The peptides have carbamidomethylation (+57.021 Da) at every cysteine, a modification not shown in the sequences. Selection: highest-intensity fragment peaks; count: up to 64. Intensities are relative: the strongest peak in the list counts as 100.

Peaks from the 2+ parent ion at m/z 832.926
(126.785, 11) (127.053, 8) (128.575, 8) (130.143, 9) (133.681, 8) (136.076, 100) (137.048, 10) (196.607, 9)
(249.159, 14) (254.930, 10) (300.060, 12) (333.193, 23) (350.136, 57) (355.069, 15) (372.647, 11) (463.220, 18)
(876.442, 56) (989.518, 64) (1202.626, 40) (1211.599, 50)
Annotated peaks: 333.19 [y2], 876.44 [y8], 989.52 [y9], 1202.63 [y11], 350.14 [b3], 463.22 [b4], 136.08 [Imm-Y]
Possible sequences:
1. DAYLNVIGCGLGVWK: 90%
Modifications: only the fixed ones | Chemical formula: C76H117N19O21S | Theoretical neutral mass: 1663.8392 Da | Matched intensity: 67% | Bond coverage: 5 of 14 | Protein: Uncharacterized protein LOC113495662 isoform X1 (LOC113495662, A0A7E5VPU9) | Observed mass: 1663.837 Da | Order taken from the database: D1-Y3, N5-V6, G8-V13, W14-K15

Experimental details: The study's record names Spodoptera frugiperda and Trichoplusia ni. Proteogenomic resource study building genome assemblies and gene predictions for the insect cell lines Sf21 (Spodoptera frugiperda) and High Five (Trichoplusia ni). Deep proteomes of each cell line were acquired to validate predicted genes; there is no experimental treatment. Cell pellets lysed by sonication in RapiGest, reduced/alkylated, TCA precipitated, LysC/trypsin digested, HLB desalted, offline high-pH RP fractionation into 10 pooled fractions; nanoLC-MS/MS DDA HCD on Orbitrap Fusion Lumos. Sample conditions: strain: High Five; material: cells; extract: tryptic peptides, high pH reversed-phase prefractionated; method: MaxQuant Andromeda peak list, HCD FTMS. The digestion used trypsin. Processing: isotope clusters collapsed and converted to charge 1; other peaks left as measured.